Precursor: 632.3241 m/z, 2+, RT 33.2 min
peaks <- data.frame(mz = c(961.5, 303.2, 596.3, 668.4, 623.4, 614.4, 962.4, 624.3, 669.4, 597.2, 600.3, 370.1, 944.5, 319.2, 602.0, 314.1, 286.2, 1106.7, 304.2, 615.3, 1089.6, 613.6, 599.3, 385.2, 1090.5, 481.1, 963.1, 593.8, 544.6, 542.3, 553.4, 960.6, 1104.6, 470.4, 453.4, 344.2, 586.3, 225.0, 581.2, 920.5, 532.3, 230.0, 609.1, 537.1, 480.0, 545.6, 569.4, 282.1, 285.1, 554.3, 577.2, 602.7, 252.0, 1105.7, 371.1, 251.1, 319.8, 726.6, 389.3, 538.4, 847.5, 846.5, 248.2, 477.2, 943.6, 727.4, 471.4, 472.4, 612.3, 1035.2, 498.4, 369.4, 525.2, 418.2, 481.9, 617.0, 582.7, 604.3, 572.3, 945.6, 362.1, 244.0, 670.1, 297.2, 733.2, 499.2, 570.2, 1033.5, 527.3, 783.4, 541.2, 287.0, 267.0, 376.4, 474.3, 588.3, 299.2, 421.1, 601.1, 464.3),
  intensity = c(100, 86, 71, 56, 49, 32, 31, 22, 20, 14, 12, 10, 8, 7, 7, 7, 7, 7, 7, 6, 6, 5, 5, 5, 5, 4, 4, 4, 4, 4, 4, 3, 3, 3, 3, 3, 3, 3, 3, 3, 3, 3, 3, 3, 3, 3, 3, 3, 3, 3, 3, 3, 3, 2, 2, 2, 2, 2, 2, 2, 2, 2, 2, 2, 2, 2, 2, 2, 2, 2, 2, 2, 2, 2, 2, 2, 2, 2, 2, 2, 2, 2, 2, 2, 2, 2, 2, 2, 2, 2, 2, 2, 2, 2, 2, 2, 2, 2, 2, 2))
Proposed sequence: [TMT6plex]-NHDHLDQR
Assignment confidence: very high, 99%
Elemental formula: C49[13C]4H83N18[15N]O17
Theoretical neutral mass: 1262.6319 Da
Precursor mass error: +1.4 ppm
Backbone bonds with an ion: 5 of 7
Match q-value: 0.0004
From protein: Plexin-A1 (PLXNA1, Q9UIW2)
Protein positions: 1659-1666
Protein's organism: Homo sapiens
Order not shown by the fragments: H2-D3, H4-L5
Assignments: 286.2 y2-NH3+, 303.2 y2+, 344.2 b1+, 453.4 a2+, 596.3 b3+, 597.2 b3+ isotope, 623.4 precursor-H2O++, 668.4 y5+, 669.4 y5+ isotope, 846.5 b5+, 920.5 y7+, 944.5 b6-NH3+, 945.6 b6-NH3+ isotope, 961.5 b6+, 962.4 b6+ isotope, 1089.6 b7+, 1090.5 b7+ isotope

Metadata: The sample was obtained from Homo sapiens. The study used BioID2 proximity labeling in intact cells to find proteins that selectively interact with the GTP-bound (active) form of Gαi1. Biotinylated proteins from cells expressing BioID2-tagged Gαi1 constructs, including a constitutively active mutant, were compared by TMT 10-plex quantitative proteomics. All conditions are multiplexed in one pooled, fractionated sample. The proteins underwent trypsin digestion. The mass spectrometer used was Orbitrap Fusion, with CID as the fragmentation method. Fragment tolerance: 0.5 m/z.